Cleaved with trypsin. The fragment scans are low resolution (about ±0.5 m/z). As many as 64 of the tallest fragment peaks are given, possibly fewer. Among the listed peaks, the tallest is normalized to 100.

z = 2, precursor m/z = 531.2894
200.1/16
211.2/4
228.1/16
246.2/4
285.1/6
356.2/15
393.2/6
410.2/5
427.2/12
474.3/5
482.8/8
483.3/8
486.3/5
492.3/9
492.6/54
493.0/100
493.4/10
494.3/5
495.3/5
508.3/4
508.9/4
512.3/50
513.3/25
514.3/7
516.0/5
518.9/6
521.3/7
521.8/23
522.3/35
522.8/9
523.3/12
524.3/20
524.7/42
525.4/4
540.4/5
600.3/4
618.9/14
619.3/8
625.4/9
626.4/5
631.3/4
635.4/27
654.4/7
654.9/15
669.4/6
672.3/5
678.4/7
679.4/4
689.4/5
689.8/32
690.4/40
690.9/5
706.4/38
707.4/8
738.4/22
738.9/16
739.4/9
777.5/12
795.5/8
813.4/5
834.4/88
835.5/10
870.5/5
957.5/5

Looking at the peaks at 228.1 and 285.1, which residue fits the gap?
The residue mass of glycine (G) is 57.0, which matches the gap of 57.0.

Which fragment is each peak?
246.2: y2 +AR, 393.2: y3 +F, 635.4: y5 +LE, 706.4: y6 +A, 777.5: y7 +A, 834.4: y8 +G, 474.3: y9++ +L, 228.1: b2 +NL, 285.1: b3 +G, 356.2: b4 +A, 427.2: b5 +A, 540.4: b6 +L, 669.4: b7 +E, 689.4: y6-NH3, 211.2: b2-NH3, 410.2: b5-NH3, 870.5: b9-NH3, 200.1: a2, 707.4: y6 13C, 835.5: y8 13C

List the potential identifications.
#1 NLGAALEFAR, 99%

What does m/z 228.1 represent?
m/z 228.1 is due to b2, that is, the first 2 residues (NL), charge 1+.